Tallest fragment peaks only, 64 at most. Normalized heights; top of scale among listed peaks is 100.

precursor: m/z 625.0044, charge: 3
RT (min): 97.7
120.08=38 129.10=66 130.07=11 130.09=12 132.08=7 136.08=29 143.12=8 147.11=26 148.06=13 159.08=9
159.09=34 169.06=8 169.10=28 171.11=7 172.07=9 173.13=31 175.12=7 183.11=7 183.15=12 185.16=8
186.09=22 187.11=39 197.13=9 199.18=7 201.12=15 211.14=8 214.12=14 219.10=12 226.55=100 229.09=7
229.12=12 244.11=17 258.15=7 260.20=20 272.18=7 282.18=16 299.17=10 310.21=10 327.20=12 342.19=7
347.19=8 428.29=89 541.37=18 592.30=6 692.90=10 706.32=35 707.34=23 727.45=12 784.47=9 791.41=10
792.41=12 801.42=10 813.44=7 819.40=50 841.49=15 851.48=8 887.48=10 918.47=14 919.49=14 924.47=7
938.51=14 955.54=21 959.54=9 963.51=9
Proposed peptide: KWEFDLVNGGWLPAIK (prob. 50%) or KWEFDLVNGGWIPAIK (prob. 50%)
The sequence fits with Ile and with Leu.
Observed mass: 1871.991 Da
Ion assignments (best match):
428.29	y4
129.10	y1-H2O
819.40	b6
120.08	imm F
706.32	b5
159.09	imm W
147.11	y1
955.54	y9
260.20	y2
541.37	y5
282.18	internal LPA
841.49	y8
918.47	b7
938.51	y9-NH3
727.45	y6
130.09	y1-NH3
327.20	internal LVN
791.41	a6
784.47	y7
229.09	internal NGG

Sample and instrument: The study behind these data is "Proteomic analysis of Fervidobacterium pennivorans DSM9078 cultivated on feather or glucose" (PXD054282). Sample: Fervidobacterium pennivorans DSM 9078. Conditions of this sample: strain: DSM 9078; genome: CP003260. Proteins were cut into peptides with trypsin. Mass spectrometer used: Orbitrap Exploris 480.